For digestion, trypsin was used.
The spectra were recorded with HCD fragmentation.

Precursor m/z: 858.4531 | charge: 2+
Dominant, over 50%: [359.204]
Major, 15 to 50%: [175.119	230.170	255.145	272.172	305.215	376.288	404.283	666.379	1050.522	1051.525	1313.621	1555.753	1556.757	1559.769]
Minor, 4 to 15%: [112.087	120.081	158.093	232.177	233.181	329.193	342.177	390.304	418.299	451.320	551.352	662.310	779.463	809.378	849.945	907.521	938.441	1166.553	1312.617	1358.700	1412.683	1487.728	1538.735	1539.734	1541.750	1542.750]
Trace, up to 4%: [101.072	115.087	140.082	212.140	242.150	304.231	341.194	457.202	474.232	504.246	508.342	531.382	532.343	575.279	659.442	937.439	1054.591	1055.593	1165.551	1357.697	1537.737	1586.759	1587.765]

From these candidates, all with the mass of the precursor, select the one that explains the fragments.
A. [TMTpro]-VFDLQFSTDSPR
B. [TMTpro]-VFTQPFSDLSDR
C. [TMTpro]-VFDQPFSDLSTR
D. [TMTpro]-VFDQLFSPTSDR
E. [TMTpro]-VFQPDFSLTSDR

[TMTpro]-VFDLQFSTDSPR, labeled A. b and y ions matched in the spectrum: 18 for A, 5 for B, 7 for C, 12 for D and 5 for E.

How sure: very strong, 99%
Peaks accounted for:
175.12	y(1)
272.17	y(2)
359.20	y(3)
474.23	y(4)
575.28	y(5)
662.31	y(6)
809.38	y(7)
937.44	y(8)
1050.52	y(9)
1165.55	y(10)
1312.62	y(11)
404.28	b(1)
551.35	b(2)
666.38	b(3)
779.46	b(4)
907.52	b(5)
1054.59	b(6)
1357.70	b(9)
158.09	y(1)-NH3
255.15	y(2)-NH3
341.19	y(3)-H2O
342.18	y(3)-NH3
457.20	y(4)-NH3
376.29	a(1)
849.95	parent-NH3++
242.15	internal-LQ
504.25	internal-FDLQ
101.07	immonium Q
112.09	immonium R-NH3
120.08	immonium F
305.22	whole tag
938.44	y(8) iso1
1166.55	y(10) iso1